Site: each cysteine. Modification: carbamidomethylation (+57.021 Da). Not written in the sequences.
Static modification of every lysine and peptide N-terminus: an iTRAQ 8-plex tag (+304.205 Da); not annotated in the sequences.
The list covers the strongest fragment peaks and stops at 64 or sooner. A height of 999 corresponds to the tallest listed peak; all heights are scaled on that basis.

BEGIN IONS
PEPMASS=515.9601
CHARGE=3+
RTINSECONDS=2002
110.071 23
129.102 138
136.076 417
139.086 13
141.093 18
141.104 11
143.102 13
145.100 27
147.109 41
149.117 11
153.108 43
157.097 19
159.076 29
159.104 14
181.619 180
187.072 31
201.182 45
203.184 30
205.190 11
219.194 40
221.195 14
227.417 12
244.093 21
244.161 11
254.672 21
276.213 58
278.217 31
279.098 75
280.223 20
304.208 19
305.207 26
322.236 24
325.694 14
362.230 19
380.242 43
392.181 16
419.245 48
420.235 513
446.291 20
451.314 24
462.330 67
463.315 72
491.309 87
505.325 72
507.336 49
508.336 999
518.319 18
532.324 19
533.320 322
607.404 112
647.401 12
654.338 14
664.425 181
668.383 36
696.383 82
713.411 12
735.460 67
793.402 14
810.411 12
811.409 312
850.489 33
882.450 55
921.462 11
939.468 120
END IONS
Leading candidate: QFETEVGK, probability 85%
Modified residues: only the fixed ones
Monoisotopic mass: 1544.8660 Da
Error: -4.9 ppm
Explained intensity: 29%
Bonds covered: 4 of 7
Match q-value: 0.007
Observed mass: 1544.858 Da
Residues the ladder does not order: Q1-E3, T4-E5
Assignments: [(254.67, "y2++"), (304.21, "y3++"), (419.25, "y5++"), (451.31, "y1+"), (491.31, "y2-NH3+"), (508.34, "y2+"), (607.40, "y3+"), (793.40, "b4-NH3+"), (921.46, "b5-H2O+"), (939.47, "b5+")]

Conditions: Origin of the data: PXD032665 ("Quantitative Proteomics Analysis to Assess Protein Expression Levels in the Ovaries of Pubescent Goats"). The sample was obtained from Capra hircus. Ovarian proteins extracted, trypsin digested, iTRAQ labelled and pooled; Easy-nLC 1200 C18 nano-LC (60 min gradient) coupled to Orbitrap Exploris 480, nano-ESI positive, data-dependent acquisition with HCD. Experimental condition: strain: Anhui white goat; material: ovary; itraq mix: prepubertal and pubertal ovaries. The digest was prepared with trypsin.